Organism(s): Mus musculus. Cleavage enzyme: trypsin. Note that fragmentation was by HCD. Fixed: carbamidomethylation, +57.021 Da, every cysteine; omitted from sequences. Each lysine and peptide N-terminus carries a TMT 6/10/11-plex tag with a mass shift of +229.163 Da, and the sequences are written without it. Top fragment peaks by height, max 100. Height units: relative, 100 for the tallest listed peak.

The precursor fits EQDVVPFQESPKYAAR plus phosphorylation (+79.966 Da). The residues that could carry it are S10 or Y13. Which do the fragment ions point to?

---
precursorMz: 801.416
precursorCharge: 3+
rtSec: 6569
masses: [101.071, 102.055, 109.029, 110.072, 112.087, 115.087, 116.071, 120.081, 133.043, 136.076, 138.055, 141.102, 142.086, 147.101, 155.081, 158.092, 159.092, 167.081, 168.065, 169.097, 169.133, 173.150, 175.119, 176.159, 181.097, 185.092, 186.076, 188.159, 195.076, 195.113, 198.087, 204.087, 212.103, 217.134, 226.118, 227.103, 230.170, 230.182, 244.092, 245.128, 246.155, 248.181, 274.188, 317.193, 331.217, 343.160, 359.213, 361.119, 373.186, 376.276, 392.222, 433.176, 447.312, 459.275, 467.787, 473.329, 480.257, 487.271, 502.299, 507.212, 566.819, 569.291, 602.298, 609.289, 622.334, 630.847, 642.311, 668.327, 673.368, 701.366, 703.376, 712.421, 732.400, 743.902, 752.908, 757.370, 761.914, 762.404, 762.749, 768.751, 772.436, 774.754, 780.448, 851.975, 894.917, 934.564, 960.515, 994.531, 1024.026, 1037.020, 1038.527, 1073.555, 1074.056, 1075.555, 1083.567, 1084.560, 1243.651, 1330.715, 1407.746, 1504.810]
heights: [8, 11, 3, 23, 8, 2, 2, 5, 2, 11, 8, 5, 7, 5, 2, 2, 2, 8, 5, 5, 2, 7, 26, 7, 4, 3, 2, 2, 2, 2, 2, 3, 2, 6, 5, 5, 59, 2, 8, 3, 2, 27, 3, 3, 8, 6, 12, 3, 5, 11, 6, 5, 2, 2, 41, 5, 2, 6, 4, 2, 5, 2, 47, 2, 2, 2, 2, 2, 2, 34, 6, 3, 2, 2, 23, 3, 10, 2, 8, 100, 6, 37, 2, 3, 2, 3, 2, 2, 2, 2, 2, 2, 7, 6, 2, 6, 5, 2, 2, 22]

The ions y6++ at 467.787, y4+ at 480.257 and y6+ at 934.564 fit S10 and not Y13. The modified site is S10, giving EQDVVPFQES(ph)PKYAAR.

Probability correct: 99%
Matched peaks: prec-H3PO4+++ (768.751), whole tag (230.170), b3+ (602.298), y6++ (467.787), b4+ (701.366), y1+ (175.119), y11-H3PO4++ (752.908), y11-H3PO4+ (1504.810), b1+ (359.213), imm(E) (102.055), imm(Y) (136.076), a1+ (331.217), imm(R-NH3) (112.087), imm(Q) (101.071), internal QD (244.092), b2+ (487.271), internal QDV (343.160), internal PF-CO (217.134), y8-H3PO4++ (566.819), imm(F) (120.081), internal PFQ (373.186), y7-H3PO4++ (502.299), internal PF (245.128), y6+ (934.564), y13-H3PO4++ (851.975), y3+ (317.193), y9-H3PO4++ (630.847), a4+ (673.368), a2+ (459.275), b13-H3PO4++ (994.531), y10-H3PO4+ (1407.746), y2+ (246.155), y4+ (480.257), y1-NH3+ (158.092)